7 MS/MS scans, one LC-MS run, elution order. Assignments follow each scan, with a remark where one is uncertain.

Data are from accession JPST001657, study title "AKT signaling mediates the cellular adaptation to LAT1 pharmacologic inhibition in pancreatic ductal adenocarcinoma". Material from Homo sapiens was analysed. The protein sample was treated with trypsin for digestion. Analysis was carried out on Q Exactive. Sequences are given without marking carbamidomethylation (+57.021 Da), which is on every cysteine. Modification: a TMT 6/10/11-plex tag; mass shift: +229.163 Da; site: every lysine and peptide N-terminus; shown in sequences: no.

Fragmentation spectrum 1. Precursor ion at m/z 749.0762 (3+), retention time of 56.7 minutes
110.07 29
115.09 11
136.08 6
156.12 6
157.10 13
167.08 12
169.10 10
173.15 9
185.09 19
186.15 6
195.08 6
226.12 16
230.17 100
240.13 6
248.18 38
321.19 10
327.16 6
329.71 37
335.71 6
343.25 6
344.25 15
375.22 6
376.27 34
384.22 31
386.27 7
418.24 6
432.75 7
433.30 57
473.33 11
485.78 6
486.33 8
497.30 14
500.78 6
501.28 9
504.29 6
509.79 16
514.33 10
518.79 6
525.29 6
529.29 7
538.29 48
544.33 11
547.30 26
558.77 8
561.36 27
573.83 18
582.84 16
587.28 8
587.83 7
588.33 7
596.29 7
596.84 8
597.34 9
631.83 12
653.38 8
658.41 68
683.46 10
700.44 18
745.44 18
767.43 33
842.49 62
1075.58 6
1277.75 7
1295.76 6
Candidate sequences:
1. RGAPSS(+79.97)PATGVLPSPQGK	0.85
2. RGAPS(+79.97)SPATGVLPSPQGK	0.15
Too few site-determining ions to place the modification firmly.
Backbone bonds with an ion: 9 of 17 | Protein: Nucleoporin NUP188 (NUP188, Q5SRE5) | Protein positions: 1704-1721
Fragment matches (first sequence):
y1: 376.27
y2: 433.30
y3: 561.36
y4: 658.41
y4 2+: 329.71
y5: 745.44
y6: 842.49
b1: 386.27
b3: 514.33
b10 2+: 596.29
y3-NH3: 544.33
y4-NH3 2+: 321.19
b3-NH3: 497.30
b6-H3PO4: 767.43
b6-H3PO4 2+: 384.22
b7-H3PO4 2+: 432.75
b9-H3PO4 2+: 518.79
b9-H2O 2+: 558.77
b10-H3PO4 2+: 547.30
b10-H2O 2+: 587.28
b11-H3PO4 2+: 596.84
b12-H3PO4 2+: 653.38
a3: 486.33
int GV: 157.10
int PS-H2O: 167.08
int AP: 169.10
int PS: 185.09
int PQ: 226.12
int PATG: 327.16
cleaved tag: 230.17
b11-H3PO4 2+ isotope: 597.34

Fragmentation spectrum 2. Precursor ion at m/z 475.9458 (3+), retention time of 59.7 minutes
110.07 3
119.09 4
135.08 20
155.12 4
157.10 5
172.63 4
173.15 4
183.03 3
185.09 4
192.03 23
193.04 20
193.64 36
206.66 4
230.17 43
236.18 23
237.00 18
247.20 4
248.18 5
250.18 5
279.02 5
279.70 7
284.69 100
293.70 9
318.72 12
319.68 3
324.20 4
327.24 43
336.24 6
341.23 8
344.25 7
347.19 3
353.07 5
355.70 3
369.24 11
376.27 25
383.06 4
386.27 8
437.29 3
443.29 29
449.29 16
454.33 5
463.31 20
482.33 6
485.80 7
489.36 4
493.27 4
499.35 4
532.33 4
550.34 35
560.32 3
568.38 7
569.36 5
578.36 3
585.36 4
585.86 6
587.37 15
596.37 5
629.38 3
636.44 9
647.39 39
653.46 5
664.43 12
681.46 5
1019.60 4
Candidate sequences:
1. RLS(+79.97)LPSSK	0.99
Backbone bonds with an ion: 6 of 7 | Protein: Holliday junction recognition protein (HJURP, Q8NCD3) | Protein positions: 484-491
Fragment matches:
y1: 376.27
y2: 463.31
y3: 550.34
y4: 647.39
y4 2+: 324.20
b1: 386.27
b1 2+: 193.64
b2: 499.35
b2 2+: 250.18
y3-H2O: 532.33
y4-H2O: 629.38
b2-NH3: 482.33
b3-H3PO4: 568.38
b3-H3PO4 2+: 284.69
b4-H3PO4: 681.46
b4-H3PO4 2+: 341.23
precursor-H3PO4 3+: 443.29
int PS-CO: 157.10
int PS: 185.09
cleaved tag: 230.17

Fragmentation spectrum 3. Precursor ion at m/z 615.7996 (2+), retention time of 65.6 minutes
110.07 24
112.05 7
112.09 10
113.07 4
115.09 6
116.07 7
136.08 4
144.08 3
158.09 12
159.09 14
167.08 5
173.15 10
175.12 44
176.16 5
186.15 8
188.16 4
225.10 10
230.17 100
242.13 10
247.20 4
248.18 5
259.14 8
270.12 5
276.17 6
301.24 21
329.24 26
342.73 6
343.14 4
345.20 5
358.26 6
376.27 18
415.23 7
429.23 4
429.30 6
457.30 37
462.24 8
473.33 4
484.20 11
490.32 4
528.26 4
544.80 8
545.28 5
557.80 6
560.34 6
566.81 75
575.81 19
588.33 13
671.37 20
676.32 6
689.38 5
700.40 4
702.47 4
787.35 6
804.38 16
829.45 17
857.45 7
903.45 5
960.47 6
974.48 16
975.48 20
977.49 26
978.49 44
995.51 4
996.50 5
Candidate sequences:
1. VQMT(+79.97)WTR	0.99
Backbone bonds with an ion: 6 of 6 | Protein: Solute carrier family 12 member 7 (SLC12A7, Q9Y666) | Protein positions: 977-983
Fragment matches:
y1: 175.12
y2: 276.17
y3: 462.24
b1: 329.24
b2: 457.30
b3: 588.33
y1-NH3: 158.09
y2-NH3: 259.14
y4-H3PO4: 545.28
y5-H3PO4: 676.32
y6-H3PO4: 804.38
b4-H3PO4: 671.37
b5-H3PO4: 857.45
a1: 301.24
a2: 429.30
a3: 560.34
precursor-H3PO4 2+: 566.81
R-NH3 immonium: 112.09
W immonium: 159.09
cleaved tag: 230.17

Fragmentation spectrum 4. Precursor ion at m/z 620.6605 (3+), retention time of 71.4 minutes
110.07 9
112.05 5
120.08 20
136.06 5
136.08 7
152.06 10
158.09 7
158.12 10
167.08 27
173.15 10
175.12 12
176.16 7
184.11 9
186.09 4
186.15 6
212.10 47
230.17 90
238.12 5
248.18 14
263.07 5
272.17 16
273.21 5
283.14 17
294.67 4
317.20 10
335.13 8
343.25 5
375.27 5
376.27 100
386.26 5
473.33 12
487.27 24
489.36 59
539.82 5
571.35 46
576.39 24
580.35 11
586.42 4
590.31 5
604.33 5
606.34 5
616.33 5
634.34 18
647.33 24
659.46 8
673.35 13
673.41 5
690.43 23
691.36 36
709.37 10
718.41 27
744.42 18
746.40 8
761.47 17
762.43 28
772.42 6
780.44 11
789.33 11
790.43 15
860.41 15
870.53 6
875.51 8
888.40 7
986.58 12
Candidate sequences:
1. STS(+79.97)FGVPNANSIK	0.60
2. ST(+79.97)SFGVPNANSIK	0.40
Too few site-determining ions to place the modification firmly.
Protein: Smoothelin (SMTN, P53814) | Protein positions: 790-802
Fragment matches (first sequence):
y1: 376.27
y2: 489.36
y3: 576.39
y4: 690.43
y5: 761.47
y6: 875.51
b1: 317.20
b5: 789.33
b6: 888.40
y4-NH3: 673.41
b3-H3PO4: 487.27
b4-H3PO4: 634.34
b5-H3PO4: 691.36
b6-H3PO4: 790.43
a6: 860.41
int PNA: 283.14
F immonium: 120.08
cleaved tag: 230.17

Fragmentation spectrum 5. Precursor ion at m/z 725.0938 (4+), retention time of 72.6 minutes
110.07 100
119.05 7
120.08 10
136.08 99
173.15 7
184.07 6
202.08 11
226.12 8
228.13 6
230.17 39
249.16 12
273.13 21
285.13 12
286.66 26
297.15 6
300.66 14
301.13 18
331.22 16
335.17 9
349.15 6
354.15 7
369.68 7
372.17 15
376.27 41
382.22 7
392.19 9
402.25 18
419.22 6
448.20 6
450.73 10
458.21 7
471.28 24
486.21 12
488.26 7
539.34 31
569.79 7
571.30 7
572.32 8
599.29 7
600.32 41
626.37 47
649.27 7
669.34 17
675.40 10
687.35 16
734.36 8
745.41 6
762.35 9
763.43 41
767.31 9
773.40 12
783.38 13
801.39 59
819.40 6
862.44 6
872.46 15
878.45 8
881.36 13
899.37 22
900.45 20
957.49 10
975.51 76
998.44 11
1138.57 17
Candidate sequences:
1. TAS(+79.97)ESNVYLNSFHYPDHSYK	0.99
Backbone bonds with an ion: 11 of 19 | Protein: Pleckstrin homology-like domain family B member 2 (PHLDB2, Q86SQ0) | Protein positions: 978-997
Fragment matches:
y1: 376.27
y2: 539.34
y3: 626.37
y4: 763.43
y4 2+: 382.22
y5: 878.45
y6: 975.51
y6 2+: 488.26
y7: 1138.57
y7 2+: 569.79
b1: 331.22
b2: 402.25
b6: 899.37
b7: 998.44
y4-H2O: 745.41
y6-H2O: 957.49
b3-H3PO4: 471.28
b4-H3PO4: 600.32
b5-H3PO4: 687.35
b5-H2O: 767.31
b6-H3PO4: 801.39
b6-H2O: 881.36
b7-H3PO4: 900.45
int SN-H2O: 184.07
int SN: 202.08
int LN: 228.13
int HY-CO: 273.13
int FH: 285.13
int HY: 301.13
int NSF: 349.15
int SFH-H2O: 354.15
int SFH: 372.17
int FHY: 448.20
int NSFH: 486.21
H immonium: 110.07
F immonium: 120.08
Y immonium: 136.08
cleaved tag: 230.17

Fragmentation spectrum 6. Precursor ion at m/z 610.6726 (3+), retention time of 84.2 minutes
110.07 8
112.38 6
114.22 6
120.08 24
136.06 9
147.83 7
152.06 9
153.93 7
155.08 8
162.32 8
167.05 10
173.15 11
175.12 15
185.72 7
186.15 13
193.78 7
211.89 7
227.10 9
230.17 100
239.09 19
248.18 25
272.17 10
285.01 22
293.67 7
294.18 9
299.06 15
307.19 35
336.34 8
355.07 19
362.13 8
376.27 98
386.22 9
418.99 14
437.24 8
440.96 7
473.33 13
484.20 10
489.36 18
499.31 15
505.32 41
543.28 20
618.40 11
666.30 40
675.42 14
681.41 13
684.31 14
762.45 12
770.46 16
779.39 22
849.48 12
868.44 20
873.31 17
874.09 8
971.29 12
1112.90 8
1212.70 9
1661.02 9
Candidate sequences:
1. SS(+79.97)LSIALSSGLEK	0.65
2. S(+79.97)SLSIALSSGLEK	0.35
Too few site-determining ions to place the modification firmly.
Protein: Rab11 family-interacting protein 5 (RAB11FIP5, Q9BXF6) | Protein positions: 546-558
Fragment matches (first sequence):
y1: 376.27
y2: 505.32
y3: 618.40
y4: 675.42
y5: 762.45
y6: 849.48
b2: 484.20
b4: 684.31
b6: 868.44
b2-H3PO4: 386.22
b3-H3PO4: 499.31
b4-H2O: 666.30
b5-H2O: 779.39
b6-H3PO4: 770.46
cleaved tag: 230.17

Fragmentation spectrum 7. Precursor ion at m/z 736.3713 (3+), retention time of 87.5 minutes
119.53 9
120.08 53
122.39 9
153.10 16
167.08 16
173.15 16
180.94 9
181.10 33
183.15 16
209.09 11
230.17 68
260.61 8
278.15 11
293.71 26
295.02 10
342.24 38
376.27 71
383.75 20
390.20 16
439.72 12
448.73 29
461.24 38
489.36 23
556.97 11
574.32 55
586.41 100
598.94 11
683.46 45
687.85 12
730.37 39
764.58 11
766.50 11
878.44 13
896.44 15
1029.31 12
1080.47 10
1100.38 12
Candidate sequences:
1. CALSS(+79.97)PSLAFT(+79.97)PPIK	0.80
2. CALS(+79.97)SPSLAFT(+79.97)PPIK	0.15
Too few site-determining ions to place the modification firmly.
Protein: Nucleoporin NUP35 (NUP35, Q8NFH5) | Protein positions: 255-269
Fragment matches (first sequence):
y1: 376.27
y2: 489.36
y3: 586.41
y3 2+: 293.71
y4: 683.46
y4 2+: 342.24
b1: 390.20
b2: 461.24
b3: 574.32
y5-H3PO4: 766.50
y5-H3PO4 2+: 383.75
F immonium: 120.08
cleaved tag: 230.17